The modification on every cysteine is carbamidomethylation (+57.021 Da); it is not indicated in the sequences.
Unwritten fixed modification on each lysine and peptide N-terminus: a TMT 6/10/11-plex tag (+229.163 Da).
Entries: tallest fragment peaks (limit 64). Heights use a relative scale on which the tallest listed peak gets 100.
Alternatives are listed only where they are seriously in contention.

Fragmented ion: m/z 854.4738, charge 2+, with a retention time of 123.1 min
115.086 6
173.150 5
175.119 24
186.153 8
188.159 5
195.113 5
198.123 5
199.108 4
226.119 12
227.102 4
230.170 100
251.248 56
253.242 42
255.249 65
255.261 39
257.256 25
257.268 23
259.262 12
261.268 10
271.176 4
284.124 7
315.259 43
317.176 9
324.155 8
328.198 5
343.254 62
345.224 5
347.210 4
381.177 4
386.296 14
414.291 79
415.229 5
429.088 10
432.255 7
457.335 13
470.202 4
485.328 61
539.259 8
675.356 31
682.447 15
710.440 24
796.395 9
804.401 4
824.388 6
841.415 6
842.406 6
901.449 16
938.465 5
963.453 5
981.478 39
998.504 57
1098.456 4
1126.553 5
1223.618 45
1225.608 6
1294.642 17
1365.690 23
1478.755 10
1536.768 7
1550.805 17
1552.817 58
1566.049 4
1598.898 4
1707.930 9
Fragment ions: 175.119 is y1 +R | 345.224 is y3 +GL | 432.255 is y4 +S | 675.356 is y6 +GW | 804.401 is y7 +E | 901.449 is y8 +P | 998.504 is y9 +P | 1126.553 is y10 +Q | 1223.618 is y11 +P | 1294.642 is y12 +A | 1365.690 is y13 +A | 343.254 is b1 +L | 414.291 is b2 +A | 485.328 is b3 +A | 710.440 is b5 +PQ | 271.176 is y2-NH3 | 328.198 is y3-NH3 | 415.229 is y4-NH3 | 981.478 is y9-NH3 | 315.259 is a1 | 386.296 is a2 | 457.335 is a3 | 682.447 is a5 | 1707.930 is p | 195.113 is internal PP | 198.123 is internal PQ-CO | 199.108 is internal PE-CO | 226.119 is internal PQ | 227.102 is internal PE | 284.124 is internal PEG | 324.155 is internal PPE | 381.177 is internal PPEG | 470.202 is internal PEGW | 230.170 is whole tag
Match: LAAPQPPEGWSGLR
Confidence: 0.99
Next best: none close
Modified residues: only the fixed ones
Elemental formula: C75[13C]4H123N20[15N]O21
Theoretical neutral mass: 1706.9307 Da
Backbone bonds with an ion: 11 of 13
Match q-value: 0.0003
Order not fixed by the main ion series: G9-W10, G12-L13

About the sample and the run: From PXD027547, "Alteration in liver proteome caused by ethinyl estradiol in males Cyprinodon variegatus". Derived from Cyprinodon variegatus. Experimental condition: run type: fraction series; material: liver; sex: male; TMT mix: 5 ethinyl estradiol 100 ng/L pools and 5 solvent control (DMSO) pools; time: 7 days exposure. For digestion, trypsin was used. Spectra were acquired on LTQ Orbitrap Elite.